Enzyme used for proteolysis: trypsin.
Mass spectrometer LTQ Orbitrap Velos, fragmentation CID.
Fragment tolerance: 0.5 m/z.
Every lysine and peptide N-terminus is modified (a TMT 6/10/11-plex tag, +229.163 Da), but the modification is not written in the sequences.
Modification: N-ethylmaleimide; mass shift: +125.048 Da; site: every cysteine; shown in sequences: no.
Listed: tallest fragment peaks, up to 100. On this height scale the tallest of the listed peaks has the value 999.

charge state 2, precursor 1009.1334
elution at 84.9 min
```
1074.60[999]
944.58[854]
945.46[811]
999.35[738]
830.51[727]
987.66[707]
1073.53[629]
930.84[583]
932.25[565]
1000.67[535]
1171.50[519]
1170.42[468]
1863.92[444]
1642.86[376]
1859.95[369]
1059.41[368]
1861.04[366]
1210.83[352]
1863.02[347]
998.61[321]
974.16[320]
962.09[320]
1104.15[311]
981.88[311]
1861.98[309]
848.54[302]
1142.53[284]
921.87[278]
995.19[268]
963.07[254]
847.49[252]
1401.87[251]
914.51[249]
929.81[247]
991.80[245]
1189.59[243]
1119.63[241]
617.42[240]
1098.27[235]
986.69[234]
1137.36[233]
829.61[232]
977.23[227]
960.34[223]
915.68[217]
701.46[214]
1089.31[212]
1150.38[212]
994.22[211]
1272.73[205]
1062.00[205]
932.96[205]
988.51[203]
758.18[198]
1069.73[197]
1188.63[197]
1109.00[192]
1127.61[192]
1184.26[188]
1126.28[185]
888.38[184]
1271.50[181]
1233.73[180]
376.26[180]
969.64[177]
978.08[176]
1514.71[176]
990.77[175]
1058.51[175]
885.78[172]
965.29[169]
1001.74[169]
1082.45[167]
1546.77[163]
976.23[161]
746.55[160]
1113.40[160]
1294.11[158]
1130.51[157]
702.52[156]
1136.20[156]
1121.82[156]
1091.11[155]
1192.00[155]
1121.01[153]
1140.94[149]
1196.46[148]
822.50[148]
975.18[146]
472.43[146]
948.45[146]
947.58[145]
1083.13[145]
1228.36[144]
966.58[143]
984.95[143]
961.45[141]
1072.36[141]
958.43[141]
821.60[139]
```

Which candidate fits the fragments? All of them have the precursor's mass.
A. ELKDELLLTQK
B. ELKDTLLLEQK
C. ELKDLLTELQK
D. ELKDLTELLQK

ELKDLLTELQK, choice C. Match counts for b and y ions: 7 for A, 9 for B, 13 for C and 9 for D.

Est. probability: 0.99
Ions assigned: {"y1": 376.26, "y3": 617.42, "y4": 746.55, "y5": 847.49, "y6": 960.34, "y7": 1073.53, "y8": 1188.63, "b3": 829.61, "b4": 944.58, "b6": 1170.42, "b7": 1271.50, "y6 iso1": 961.45}